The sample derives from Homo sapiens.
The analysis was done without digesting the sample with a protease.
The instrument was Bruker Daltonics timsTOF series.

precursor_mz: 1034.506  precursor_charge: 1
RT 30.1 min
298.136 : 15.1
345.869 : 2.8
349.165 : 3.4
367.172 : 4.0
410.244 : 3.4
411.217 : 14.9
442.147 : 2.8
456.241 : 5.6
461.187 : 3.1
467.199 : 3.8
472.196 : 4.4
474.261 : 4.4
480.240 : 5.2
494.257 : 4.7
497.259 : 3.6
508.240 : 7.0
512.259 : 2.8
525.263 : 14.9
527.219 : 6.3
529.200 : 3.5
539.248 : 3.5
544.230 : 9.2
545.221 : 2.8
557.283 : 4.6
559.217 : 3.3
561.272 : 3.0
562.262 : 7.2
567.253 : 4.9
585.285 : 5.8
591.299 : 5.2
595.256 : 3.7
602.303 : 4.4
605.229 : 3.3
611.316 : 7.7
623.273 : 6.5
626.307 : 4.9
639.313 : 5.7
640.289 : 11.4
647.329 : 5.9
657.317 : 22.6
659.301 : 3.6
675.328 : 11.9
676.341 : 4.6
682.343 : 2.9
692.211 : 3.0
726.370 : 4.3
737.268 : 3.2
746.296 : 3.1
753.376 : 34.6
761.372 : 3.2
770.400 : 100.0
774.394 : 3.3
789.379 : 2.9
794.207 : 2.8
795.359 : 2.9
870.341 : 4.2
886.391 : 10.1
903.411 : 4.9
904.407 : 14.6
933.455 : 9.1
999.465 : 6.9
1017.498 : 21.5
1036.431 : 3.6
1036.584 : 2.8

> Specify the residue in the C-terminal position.
L/I (leucine or isoleucine).

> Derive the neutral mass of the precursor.
1033.499 Da, found by subtracting 1.00728 from the m/z and multiplying the difference by 1.

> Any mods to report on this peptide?
No, nothing to report.

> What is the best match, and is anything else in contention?
TYPAELNNI
Conf.: almost certain

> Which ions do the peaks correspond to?
internal-PAE = 298.136, internal-PAEL = 411.217, y4-NH3 = 456.241, internal-PAELN = 525.263, b5-H2O = 544.230, y5-NH3 = 585.285, y5 = 602.303, a6 = 647.329, b6-H2O = 657.317, b6 = 675.328, b6 M+1 = 676.341, y7-NH3 = 753.376, a7 = 761.372, y7 = 770.400, b7 = 789.379, b8-NH3 = 886.391, b8 = 903.411, y8 = 933.455, precursor-NH3 = 1017.498

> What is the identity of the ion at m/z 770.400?
m/z 770.400, ion y7, the last 7 residues (PAELNNI), charge 1+.

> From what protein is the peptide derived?
Aryl hydrocarbon receptor (AHR, P35869), residues 810 to 818.

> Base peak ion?
Peak at m/z 770.400, assigned y7: the last 7 residues (PAELNNI), charge 1+.